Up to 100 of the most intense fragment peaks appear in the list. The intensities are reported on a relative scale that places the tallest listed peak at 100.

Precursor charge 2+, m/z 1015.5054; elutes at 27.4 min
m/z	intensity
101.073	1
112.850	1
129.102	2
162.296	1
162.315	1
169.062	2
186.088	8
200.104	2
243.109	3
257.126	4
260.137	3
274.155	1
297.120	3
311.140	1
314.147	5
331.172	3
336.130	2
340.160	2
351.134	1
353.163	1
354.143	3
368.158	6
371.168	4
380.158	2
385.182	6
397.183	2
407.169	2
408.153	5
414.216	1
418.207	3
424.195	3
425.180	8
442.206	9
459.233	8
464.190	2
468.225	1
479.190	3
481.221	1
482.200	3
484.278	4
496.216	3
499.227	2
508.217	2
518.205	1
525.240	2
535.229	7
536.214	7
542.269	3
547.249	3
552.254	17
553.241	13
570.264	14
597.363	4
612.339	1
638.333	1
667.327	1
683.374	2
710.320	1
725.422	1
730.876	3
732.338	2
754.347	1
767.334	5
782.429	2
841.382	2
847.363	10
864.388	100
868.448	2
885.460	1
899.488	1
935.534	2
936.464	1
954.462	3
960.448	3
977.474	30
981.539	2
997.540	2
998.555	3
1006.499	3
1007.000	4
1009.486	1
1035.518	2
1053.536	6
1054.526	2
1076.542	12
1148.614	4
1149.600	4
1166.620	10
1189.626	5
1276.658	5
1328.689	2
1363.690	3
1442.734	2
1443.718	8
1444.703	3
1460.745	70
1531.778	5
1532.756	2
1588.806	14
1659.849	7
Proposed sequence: GQGQAGAPSSLVLPGYEREN
Est. probability: 99%
Cleavages seen: 16 of 19; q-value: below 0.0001; Source protein: Uncharacterized protein (DVU_1176, Q72CV7); Location: 166-185; Organism: Nitratidesulfovibrio vulgaris; Stretches of unproven order: G1-Q2, R18-N20
Fragment annotation:
mz,ion
864.388,y7
1460.745,y13
977.474,y8
552.254,b7-H2O
570.264,b7
1588.806,y15
553.241,b7-NH3
1076.542,y9
847.363,y7-NH3
1166.620,b13
442.206,b5
186.088,b2
425.180,b5-NH3
1443.718,y13-NH3
1659.849,y16
1053.536,b12
385.182,int. QGQA
314.147,int. QGQ
1276.658,y11
1189.626,y10
1531.778,y14
767.334,y6
484.278,int. PSSLV
257.126,int. GQA
597.363,int. PSSLVL
1007.000,precursor-NH3++
1148.614,b13-H2O
371.168,b4
1149.600,b13-NH3
354.143,b4-NH3
547.249,y4
730.876,y13++
960.448,y8-NH3
418.207,y3
1363.690,y12
424.195,b5-H2O
482.200,b6-NH3
542.269,a7
243.109,b3
954.462,b11
1006.499,precursor-H2O++
169.062,b2-NH3
1035.518,b12-H2O
499.227,b6
732.338,int. PGYERE
1442.734,y13-H2O
841.382,b10
200.104,int. QA
754.347,b9
710.320,y5
936.464,b11-H2O
101.073,imm(Q)
481.221,b6-H2O

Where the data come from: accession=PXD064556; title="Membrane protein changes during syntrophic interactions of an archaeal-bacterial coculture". The study covers Nitratidesulfovibrio vulgaris str. Hildenborough and Methanococcus maripaludis S2. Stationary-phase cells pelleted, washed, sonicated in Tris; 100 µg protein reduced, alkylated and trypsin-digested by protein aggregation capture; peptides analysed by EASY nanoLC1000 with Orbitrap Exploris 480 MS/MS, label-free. Conditions of this sample: material: whole cells; medium: CCMA medium, anaerobic, 37 °C; time: stationary phase. Protease used: trypsin. Instrument and fragmentation method: Orbitrap Exploris 480, HCD.